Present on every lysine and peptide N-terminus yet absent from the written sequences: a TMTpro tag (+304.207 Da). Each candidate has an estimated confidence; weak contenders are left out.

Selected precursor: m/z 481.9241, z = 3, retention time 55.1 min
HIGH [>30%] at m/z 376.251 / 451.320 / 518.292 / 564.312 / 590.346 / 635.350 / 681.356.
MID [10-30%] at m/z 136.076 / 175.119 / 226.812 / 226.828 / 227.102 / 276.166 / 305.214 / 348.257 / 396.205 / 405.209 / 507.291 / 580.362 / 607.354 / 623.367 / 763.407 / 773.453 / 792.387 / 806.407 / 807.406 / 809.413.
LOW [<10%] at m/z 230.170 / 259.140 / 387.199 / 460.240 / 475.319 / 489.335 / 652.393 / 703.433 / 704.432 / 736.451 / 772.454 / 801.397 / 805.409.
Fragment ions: 175.119 (y1), 276.166 (y2), 405.209 (y3), 518.292 (y4), 681.356 (y5), 809.413 (y6), 376.251 (b1), 507.291 (b2), 564.312 (b3), 635.350 (b4), 763.407 (b5), 259.140 (y2-NH3), 387.199 (y3-H2O), 792.387 (y6-NH3), 396.205 (y6-H2O²⁺), 348.257 (a1), 607.354 (a4), 136.076 (immonium Y), 305.214 (cleaved tag)
Assignment: AMGAQYLETR, probability 0.99
Modified residues: only the fixed ones; Formula: C56[13C]7H103N15[15N]2O19S; Monoisotopic mass: 1442.7512 Da; Matched intensity: 66%; Protein match: Poxvirus G6 (Bd3605, Q6MHE4); Location: 83-92; Organism: Bdellovibrio bacteriovorus; Neutral mass: 1442.750 Da

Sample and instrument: Source species: Bdellovibrio bacteriovorus HD100. Conditions of this sample: strain: HD100 and K-12 MG1655; material: cell pellet; genotype: wild type; medium: Ca/HEPES buffer. Peptides were produced with trypsin as the protease. Source instrument: Orbitrap Fusion Lumos.